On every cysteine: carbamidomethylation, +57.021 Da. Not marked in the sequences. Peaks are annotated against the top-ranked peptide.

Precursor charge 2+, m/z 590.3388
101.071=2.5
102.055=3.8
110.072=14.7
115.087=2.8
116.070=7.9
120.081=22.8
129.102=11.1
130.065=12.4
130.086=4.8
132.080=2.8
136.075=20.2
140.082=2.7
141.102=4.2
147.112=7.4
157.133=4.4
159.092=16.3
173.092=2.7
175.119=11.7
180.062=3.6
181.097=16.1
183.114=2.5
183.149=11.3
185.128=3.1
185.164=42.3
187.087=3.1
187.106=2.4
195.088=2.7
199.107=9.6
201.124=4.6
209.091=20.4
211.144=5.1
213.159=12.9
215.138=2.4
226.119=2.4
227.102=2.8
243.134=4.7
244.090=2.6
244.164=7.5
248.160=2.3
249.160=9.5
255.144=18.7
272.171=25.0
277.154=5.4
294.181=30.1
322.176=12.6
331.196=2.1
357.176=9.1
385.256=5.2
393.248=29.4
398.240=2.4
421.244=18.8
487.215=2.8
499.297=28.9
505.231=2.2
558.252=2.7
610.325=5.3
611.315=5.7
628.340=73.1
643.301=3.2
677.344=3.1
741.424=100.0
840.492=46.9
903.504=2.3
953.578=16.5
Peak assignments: nothing assigned
Potential peptides: no peptide assigned

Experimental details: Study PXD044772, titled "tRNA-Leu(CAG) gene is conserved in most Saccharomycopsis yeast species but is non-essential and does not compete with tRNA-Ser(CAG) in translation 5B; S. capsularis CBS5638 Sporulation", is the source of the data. The biological source of the sample is Saccharomycopsis capsularis. The study asks whether the conserved tRNA-Leu(CAG) gene in Saccharomycopsis yeasts causes CUG codons to be read as leucine as well as serine, especially during meiosis and sporulation. This dataset holds label-free proteomics of sporulating Saccharomycopsis capsularis CBS5638 cultures, processed either as column-fractionated peptides or as whole cell lysates. The aim is to detect which amino acid is found at CUG codon sites. Conditions of this sample: strain: CBS5638; material: cells; treatment: sporulation; time: 24 days; medium: YM agar. The peptides result from digestion with trypsin. Spectrometer: Q Exactive. The peak lists were processed by MaxQuant, which moves fragments of known charge to their 1+ m/z.